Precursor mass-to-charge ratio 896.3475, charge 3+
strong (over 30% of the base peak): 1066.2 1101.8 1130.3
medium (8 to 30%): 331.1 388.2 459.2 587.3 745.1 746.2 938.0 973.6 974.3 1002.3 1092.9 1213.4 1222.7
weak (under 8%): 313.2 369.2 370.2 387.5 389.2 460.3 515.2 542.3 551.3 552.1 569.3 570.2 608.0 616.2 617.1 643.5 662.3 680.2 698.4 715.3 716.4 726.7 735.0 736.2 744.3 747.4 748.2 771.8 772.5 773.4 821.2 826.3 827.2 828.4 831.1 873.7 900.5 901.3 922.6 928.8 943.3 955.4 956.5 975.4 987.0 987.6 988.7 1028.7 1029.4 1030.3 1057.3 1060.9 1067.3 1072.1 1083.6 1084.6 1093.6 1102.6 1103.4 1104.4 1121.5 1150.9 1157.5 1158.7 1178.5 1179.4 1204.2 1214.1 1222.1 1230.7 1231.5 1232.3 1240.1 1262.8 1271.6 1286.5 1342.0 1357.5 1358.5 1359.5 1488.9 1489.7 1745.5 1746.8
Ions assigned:
m/z 331.1: y3 +PSK
m/z 388.2: y4 +G
m/z 459.2: y5 +A
m/z 587.3: y6 +Q
m/z 973.6: y9 +EEQ
m/z 1358.5: y12 +QEQ
m/z 943.3: b7
m/z 1072.1: b8 +E
m/z 370.2: y4-H2O
m/z 955.4: y9-H2O
m/z 617.1: b5-H3PO4
m/z 746.2: b6-H3PO4
m/z 974.3: b8-H3PO4
m/z 1103.4: b9-H3PO4
m/z 1359.5: b11-H3PO4
m/z 745.1: b12-H3PO4^2
m/z 1745.5: b14-H3PO4
m/z 938.0: b15-H3PO4^2
m/z 1002.3: b16-H3PO4^2
m/z 1066.2: b17-H3PO4^2
m/z 1130.3: b19-H3PO4^2
m/z 1178.5: b20-H3PO4^2
m/z 1222.1: b21-H3PO4^2
m/z 1101.8: y10 or b18-H3PO4^2
m/z 389.2: y4 iso1
m/z 460.3: y5 iso1
m/z 975.4: b8-H3PO4 iso1
m/z 1104.4: b9-H3PO4 iso1
Likeliest peptide: (ac)-S(ph)DNEM(ox)EVEEQQEQEEQQAGPSK (confident)
Mods: acetylation on the N-terminus, phosphorylation on S1 and oxidation on M5
Mass error: -0.7 ppm
Share of listed intensity explained: 63%
Observed mass: 2686.021 Da

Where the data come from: Experimental condition: organism: Chlamydomonas reinhardtii; material: cells; genotype: tar1-1 mutant; medium: photoautotrophic, nitrogen-deficient, air with 5% CO2. Proteins were digested with trypsin. Measured on LTQ Orbitrap. The fragment scans are low resolution (about ±0.5 m/z).